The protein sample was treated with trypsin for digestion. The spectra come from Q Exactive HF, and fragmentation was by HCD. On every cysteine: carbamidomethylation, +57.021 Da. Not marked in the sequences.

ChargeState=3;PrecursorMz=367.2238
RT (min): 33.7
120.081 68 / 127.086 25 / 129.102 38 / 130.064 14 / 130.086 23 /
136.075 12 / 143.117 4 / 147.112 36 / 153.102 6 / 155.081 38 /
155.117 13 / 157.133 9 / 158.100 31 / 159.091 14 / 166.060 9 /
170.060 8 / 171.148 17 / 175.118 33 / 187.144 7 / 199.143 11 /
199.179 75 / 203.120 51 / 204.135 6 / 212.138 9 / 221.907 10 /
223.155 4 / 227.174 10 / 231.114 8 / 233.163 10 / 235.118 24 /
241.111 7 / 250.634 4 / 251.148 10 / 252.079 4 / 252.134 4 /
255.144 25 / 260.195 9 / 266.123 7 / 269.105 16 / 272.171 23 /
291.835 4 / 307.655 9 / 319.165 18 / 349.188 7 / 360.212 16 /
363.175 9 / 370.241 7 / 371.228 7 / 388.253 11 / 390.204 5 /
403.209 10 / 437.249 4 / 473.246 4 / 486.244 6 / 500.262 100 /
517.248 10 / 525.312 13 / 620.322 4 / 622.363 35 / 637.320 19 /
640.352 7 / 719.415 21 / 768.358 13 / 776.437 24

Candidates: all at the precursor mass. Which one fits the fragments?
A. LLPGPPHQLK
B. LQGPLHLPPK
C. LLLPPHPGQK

Option A, LLPGPPHQLK. Totals of matched b and y ions: 10 for A, 1 for B and 3 for C.

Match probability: 99%
Annotation: 129.102: y1-H2O, 130.086: y1-NH3, 147.112: y1, 199.179: a2, 227.174: b2, 252.134: int. PGP, 260.195: y2, 291.835: y8+++, 360.212: y6++, 363.175: int. PHQ, 370.241: y3-H2O, 371.228: y3-NH3, 388.253: y3, 437.249: y8++, 486.244: int. PGPPH, 525.312: y4, 622.363: y5, 719.415: y6, 776.437: y7